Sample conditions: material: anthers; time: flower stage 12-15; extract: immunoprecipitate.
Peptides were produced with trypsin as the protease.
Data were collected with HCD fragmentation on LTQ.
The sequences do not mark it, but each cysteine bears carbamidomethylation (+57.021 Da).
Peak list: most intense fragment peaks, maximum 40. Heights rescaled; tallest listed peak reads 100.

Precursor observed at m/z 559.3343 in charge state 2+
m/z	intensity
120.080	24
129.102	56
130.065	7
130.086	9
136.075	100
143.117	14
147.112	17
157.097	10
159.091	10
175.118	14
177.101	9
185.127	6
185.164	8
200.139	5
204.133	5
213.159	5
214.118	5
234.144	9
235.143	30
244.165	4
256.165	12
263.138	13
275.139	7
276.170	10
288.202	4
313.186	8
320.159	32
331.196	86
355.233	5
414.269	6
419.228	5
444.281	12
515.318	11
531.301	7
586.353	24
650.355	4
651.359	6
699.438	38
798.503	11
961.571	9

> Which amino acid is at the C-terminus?
K (lysine).

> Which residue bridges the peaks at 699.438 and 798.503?
Observed 99.065, residue mass 99.068, matched to valine (V).

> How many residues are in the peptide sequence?
Length: 11 residues.

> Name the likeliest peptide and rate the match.
GVYVLAALPSK, 99%

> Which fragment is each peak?
129.102 (a2), 130.086 (y1-NH3), 136.075 (imm. Y), 147.112 (y1), 157.097 (b2), 185.127 (int(LA)), 185.164 (int(VL-CO)), 213.159 (int(VL)), 234.144 (y2), 235.143 (int(VY-CO)), 256.165 (int(LAA)), 263.138 (int(VY)), 313.186 (y3-H2O), 320.159 (b3), 331.196 (y3), 355.233 (int(VLAA)), 419.228 (b4), 444.281 (y4), 515.318 (y5), 586.353 (y6), 699.438 (y7), 798.503 (y8), 961.571 (y9)

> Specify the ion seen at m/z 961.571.
Ion y9 is the peak at m/z 961.571: the last 9 residues (YVLAALPSK), charge 1+.

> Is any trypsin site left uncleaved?
No missed sites.

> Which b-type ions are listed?
b2, b3 and b4.

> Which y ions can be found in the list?
y1, y2, y3, y4, y5, y6, y7, y8 and y9.